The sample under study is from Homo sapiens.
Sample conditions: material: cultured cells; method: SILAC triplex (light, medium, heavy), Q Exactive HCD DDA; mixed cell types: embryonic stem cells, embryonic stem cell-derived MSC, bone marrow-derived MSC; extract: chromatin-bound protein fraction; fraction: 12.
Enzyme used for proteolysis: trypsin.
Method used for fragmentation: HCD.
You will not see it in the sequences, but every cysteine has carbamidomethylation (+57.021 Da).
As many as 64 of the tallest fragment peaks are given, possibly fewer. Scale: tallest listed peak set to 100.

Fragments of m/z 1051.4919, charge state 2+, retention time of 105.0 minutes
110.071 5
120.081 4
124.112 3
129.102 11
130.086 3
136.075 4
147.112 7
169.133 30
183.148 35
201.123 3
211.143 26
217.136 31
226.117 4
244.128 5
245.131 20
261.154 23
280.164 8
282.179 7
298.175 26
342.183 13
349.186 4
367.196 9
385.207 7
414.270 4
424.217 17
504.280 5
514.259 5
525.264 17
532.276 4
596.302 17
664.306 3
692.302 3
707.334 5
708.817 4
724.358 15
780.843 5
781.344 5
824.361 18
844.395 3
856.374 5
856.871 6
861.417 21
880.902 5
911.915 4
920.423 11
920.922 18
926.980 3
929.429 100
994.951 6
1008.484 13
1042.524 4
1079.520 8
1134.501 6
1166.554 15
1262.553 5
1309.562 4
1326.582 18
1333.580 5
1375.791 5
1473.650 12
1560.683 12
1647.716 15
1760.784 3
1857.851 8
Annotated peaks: y1 +K 147.112, y2 +N 261.154, y3 +Y 424.217, y4 +T 525.264, y5 +A 596.302, y6 +Q 724.358, y7 +H 861.417, y8 +F 1008.484, y9 +A 1079.520, y10 +S 1166.554, y11 +C 1326.582, y12 +F 1473.650, y13 +S 1560.683, y13++ 780.843, y14 +S 1647.716, y14++ 824.361, y15 +L 1760.784, y15++ 880.902, y16 +P 1857.851, y16++ 929.429, y17++ +M 994.951, b2 +LM 245.131, b3 +P 342.183, y1-H2O 129.102, y1-NH3 130.086, y2-NH3 244.128, y6-NH3 707.334, y7-NH3 844.395, y11-NH3 1309.562, y16-H2O++ 920.423, y16-NH3++ 920.922, a2 217.136, internal PL-CO 183.148, internal LS 201.123, internal PL 211.143, internal PLS-H2O 280.164, internal PLS 298.175, internal PLSS 385.207, internal PLSSF 532.276, internal PLSSFC 692.302, immonium H 110.071, immonium F 120.081, immonium Y 136.075, y13++ iso1 781.344
Ranked matches:
1. LMPLSSFCSAFHQATYNK | 0.99
Elemental formula: C94H140N24O27S2
Calculated monoisotopic mass: 2100.9761 Da
Backbone bonds with an ion: 17 of 17
Source protein: DNA (cytosine-5)-methyltransferase 3A (DNMT3A, Q9Y6K1)
Residues: 344-361
Observed mass: 2100.969 Da
Stretches of unproven order: none